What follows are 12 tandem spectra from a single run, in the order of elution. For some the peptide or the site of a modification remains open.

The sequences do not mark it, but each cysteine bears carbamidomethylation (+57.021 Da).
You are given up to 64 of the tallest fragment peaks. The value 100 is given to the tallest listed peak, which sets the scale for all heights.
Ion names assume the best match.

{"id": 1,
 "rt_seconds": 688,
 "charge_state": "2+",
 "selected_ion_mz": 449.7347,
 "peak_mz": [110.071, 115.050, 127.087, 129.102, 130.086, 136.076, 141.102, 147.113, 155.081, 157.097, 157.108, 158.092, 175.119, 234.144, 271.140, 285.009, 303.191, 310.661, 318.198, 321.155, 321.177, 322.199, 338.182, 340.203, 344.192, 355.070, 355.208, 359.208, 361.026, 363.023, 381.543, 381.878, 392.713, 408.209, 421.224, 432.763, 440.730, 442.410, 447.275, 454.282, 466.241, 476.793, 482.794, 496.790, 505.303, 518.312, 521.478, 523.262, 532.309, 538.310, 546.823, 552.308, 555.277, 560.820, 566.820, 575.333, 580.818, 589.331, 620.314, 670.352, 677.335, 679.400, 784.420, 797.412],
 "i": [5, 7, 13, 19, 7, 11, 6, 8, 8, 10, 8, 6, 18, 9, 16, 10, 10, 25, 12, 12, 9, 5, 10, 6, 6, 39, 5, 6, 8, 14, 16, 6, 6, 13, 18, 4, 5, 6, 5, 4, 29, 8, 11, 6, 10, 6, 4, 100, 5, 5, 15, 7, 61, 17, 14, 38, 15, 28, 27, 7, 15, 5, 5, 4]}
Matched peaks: -
Best hit: no confident match

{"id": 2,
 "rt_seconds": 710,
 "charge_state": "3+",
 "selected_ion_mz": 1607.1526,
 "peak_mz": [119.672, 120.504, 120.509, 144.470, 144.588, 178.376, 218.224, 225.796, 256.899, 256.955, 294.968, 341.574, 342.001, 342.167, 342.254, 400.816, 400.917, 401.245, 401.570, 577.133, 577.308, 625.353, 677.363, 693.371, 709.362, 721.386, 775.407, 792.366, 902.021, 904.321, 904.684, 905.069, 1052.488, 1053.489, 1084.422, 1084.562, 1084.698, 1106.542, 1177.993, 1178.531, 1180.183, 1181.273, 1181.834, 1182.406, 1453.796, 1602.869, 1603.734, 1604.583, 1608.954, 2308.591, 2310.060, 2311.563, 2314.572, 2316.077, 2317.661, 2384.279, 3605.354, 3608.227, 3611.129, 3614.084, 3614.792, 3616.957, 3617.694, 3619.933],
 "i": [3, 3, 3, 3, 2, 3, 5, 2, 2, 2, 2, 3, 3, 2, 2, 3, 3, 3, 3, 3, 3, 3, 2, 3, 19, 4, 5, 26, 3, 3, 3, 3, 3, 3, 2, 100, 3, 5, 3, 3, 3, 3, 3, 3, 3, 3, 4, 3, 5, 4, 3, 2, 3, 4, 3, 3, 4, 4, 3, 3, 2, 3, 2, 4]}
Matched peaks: -
Best hit: none found

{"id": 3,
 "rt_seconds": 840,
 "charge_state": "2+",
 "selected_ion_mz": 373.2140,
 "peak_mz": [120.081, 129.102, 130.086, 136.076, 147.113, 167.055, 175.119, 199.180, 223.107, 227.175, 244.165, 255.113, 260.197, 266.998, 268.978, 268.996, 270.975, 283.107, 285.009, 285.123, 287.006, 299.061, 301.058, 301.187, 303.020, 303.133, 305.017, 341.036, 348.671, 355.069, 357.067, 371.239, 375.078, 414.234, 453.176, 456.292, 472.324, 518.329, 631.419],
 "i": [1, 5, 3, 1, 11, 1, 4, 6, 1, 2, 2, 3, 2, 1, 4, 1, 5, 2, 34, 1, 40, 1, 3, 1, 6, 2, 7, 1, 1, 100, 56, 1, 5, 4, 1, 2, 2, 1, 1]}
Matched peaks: {"129.102": "y1-H2O", "130.086": "y1-NH3", "147.113": "y1", "301.187": "y6(2+)", "414.234": "y4-NH3"}
Best hit: SGGLANVK (prob. 50%); or other (prob. 50%)

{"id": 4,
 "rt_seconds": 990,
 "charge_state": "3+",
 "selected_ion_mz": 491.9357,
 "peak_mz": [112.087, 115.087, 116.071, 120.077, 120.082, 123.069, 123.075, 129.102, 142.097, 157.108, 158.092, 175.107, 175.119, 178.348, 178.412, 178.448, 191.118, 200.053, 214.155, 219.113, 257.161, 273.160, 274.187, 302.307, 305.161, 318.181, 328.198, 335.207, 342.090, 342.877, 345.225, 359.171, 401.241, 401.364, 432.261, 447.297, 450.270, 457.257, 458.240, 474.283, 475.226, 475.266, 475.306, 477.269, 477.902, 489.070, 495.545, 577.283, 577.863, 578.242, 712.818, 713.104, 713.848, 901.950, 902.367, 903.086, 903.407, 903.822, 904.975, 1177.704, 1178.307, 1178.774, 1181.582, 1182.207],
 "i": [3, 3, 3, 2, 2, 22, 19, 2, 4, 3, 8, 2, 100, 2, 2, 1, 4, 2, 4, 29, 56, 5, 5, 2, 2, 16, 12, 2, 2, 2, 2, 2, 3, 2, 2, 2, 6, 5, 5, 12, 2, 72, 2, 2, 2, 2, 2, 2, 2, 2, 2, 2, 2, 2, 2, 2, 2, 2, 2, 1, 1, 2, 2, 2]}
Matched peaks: -
Best hit: no reliable match

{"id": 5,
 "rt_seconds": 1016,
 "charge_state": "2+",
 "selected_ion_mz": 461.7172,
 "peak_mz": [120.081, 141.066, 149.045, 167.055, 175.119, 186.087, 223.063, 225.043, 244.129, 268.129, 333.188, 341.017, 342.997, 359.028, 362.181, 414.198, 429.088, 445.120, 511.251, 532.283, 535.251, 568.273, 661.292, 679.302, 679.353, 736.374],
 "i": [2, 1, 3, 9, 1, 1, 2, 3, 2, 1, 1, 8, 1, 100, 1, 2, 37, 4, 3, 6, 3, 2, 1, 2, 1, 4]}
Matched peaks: -
Best hit: unassigned
Some peaks fit a peptide that may have been co-isolated: GGAGFAQASR, 2+, precursor 461.23. Ions: y1 175.119, b3 186.087, y3 333.188, y5 532.283, y6 679.353, y7 736.374

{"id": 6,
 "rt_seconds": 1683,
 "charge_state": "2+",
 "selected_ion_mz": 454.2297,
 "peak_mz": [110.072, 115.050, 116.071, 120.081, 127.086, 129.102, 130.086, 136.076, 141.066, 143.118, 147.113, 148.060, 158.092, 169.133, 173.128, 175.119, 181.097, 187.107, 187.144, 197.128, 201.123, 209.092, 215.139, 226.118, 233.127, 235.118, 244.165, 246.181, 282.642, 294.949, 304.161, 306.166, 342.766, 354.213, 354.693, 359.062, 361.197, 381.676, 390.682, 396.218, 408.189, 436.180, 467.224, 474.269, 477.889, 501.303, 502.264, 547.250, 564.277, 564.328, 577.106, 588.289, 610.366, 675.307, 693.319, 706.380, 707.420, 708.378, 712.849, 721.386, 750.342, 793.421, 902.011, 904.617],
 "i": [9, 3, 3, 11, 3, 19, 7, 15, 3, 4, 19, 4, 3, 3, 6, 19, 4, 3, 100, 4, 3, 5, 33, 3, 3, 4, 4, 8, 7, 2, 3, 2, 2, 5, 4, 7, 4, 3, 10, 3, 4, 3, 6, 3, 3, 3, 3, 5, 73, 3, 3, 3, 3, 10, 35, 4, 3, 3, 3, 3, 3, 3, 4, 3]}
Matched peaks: -
Best hit: no confident match

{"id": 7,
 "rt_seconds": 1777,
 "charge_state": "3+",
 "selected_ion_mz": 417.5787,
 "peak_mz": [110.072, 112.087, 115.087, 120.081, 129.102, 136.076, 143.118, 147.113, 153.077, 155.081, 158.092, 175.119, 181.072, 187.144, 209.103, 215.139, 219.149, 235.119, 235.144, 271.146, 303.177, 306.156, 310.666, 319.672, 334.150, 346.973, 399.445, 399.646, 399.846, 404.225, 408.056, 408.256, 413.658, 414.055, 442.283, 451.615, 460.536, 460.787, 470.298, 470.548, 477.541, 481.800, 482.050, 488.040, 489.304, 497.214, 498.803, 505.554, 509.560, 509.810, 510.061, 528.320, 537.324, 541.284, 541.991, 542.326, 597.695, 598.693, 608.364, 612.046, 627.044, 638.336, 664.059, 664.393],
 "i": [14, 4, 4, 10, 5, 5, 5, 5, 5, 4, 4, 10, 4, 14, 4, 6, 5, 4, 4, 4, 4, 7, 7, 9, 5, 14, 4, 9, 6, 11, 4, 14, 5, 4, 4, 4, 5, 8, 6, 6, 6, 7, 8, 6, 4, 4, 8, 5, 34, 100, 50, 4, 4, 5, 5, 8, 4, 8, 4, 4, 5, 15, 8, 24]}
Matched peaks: {"110.072": "immonium H", "112.087": "immonium R-NH3", "129.102": "y1-H2O", "147.113": "y1", "187.144": "a2", "215.139": "b2", "537.324": "y4", "608.364": "y5"}
Best hit: TIISVEAPHRK (prob. 40%); or other (prob. 60%)

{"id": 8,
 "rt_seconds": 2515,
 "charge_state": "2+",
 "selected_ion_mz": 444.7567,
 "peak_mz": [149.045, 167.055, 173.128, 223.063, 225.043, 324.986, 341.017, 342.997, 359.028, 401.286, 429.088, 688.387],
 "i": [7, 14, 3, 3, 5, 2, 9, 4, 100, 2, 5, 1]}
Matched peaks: {"173.128": "a2", "688.387": "y6"}
Best hit: TVAEIDIK (prob. 60%); or other (prob. 40%)

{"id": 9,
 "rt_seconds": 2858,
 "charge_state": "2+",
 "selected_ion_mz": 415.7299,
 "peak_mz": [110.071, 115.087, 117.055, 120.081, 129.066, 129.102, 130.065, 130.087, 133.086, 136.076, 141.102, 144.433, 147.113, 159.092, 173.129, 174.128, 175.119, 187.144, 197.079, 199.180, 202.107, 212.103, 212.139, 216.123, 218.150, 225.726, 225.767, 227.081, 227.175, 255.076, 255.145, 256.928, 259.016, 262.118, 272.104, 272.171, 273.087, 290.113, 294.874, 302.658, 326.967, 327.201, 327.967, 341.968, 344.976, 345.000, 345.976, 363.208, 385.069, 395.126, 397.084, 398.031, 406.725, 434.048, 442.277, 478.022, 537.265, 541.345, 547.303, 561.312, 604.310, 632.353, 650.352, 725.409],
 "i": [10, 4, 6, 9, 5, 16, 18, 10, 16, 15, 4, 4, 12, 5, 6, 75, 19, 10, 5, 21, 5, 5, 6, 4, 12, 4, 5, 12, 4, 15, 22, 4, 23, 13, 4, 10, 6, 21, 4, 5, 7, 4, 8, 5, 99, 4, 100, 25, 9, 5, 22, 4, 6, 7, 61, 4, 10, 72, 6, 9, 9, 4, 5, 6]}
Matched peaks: -
Best hit: no confident match

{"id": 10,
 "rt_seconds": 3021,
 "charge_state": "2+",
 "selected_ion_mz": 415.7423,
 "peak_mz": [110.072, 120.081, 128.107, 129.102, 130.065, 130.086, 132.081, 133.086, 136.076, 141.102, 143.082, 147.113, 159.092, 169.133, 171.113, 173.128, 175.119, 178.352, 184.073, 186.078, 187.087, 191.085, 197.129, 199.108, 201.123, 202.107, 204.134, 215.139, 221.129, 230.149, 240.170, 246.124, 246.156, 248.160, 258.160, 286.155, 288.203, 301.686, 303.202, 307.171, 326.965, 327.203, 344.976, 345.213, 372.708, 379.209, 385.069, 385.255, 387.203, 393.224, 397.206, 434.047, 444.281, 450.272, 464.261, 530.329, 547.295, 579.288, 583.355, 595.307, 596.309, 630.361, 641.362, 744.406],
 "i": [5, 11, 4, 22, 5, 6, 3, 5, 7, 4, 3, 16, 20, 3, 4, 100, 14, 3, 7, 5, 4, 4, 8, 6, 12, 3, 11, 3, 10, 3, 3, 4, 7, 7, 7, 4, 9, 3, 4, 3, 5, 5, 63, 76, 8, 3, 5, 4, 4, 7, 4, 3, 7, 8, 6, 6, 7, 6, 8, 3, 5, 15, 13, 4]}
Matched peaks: {"129.102": "y1-H2O", "130.086": "y1-NH3", "147.113": "y1", "159.092": "immonium W", "169.133": "internal VP-CO", "171.113": "internal PT-CO", "173.128": "a2", "197.129": "internal VP", "199.108": "internal PT", "201.123": "b2", "230.149": "y2-H2O", "248.160": "y2", "258.160": "internal WV-CO", "286.155": "internal WV", "307.171": "y5-NH3(2+)", "327.203": "y3-H2O", "345.213": "y3", "387.203": "b3", "444.281": "y4", "630.361": "y5"}
Best hit: SIWVPTK (prob. 80%); or other (prob. 20%)

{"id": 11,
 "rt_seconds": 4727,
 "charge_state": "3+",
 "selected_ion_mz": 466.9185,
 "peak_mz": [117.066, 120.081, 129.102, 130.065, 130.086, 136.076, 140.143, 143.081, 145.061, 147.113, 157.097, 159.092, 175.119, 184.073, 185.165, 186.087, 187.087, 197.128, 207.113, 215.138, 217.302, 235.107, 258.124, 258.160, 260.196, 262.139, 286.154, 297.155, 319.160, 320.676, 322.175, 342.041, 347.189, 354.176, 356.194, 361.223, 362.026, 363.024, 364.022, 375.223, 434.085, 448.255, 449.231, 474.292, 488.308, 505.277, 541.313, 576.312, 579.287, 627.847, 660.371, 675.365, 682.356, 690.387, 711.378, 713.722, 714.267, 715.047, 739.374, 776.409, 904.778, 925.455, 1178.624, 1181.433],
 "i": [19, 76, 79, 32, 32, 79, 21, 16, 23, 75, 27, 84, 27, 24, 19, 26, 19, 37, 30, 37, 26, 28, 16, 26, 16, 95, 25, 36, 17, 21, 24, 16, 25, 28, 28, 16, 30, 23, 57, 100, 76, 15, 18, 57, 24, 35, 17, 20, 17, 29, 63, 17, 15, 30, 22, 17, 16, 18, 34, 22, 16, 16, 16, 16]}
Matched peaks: -
Best hit: no reliable match

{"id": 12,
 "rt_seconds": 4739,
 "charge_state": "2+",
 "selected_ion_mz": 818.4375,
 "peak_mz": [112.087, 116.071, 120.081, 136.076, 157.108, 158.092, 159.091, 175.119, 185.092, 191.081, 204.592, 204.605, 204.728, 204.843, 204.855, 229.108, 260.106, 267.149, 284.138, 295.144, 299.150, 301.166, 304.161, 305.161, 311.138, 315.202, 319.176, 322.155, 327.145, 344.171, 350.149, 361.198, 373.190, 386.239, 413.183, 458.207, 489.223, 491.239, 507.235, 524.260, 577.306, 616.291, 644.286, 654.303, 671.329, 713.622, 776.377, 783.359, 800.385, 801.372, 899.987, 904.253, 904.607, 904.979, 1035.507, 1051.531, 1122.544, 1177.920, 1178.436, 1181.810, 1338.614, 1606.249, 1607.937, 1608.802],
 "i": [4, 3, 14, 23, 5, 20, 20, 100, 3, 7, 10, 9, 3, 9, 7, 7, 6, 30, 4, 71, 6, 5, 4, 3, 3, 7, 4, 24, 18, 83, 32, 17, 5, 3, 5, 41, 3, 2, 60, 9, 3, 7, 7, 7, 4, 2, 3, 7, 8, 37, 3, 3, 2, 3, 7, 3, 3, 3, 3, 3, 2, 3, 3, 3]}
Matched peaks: -
Best hit: not identified

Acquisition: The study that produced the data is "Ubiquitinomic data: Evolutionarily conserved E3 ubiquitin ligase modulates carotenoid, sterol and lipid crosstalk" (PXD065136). Sample from Phaffia rhodozyma. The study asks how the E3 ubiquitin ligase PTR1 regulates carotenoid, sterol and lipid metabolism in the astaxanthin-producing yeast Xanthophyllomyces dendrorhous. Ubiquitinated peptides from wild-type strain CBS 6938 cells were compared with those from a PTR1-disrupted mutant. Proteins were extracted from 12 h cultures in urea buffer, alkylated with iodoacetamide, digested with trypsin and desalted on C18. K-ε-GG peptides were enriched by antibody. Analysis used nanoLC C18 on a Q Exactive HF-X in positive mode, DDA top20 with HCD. Digestion enzyme: trypsin. Data were collected with HCD fragmentation on Q Exactive HF-X.